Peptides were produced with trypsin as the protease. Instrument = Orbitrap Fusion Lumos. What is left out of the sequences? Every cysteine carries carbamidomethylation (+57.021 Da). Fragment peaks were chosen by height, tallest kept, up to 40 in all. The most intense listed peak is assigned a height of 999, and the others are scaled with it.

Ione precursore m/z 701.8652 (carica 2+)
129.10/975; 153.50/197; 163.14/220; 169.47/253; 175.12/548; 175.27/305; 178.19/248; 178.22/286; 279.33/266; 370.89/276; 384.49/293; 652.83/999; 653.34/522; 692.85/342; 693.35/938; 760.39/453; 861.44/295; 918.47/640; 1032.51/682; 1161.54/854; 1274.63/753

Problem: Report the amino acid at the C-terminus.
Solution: Arginine (R)

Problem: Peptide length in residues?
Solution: Its length is 12 residues.

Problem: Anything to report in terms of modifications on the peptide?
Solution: No, nothing to report.

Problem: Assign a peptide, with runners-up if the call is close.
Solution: KLENGTITQNER [secure]

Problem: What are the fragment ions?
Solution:
- 175.12: y1
- 760.39: y6
- 861.44: y7
- 918.47: y8
- 1032.51: y9
- 1161.54: y10
- 1274.63: y11
- 693.35: precursor-NH3²⁺

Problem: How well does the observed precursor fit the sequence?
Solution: Compared with the calculated m/z (701.8679), the error amounts to -3.8 ppm.

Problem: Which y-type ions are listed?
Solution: y1, y6, y7, y8, y9, y10 and y11.

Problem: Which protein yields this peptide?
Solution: Inositol 1,4,5-trisphosphate-gated calcium channel ITPR2 (ITPR2, Q14571), residues 458 to 469.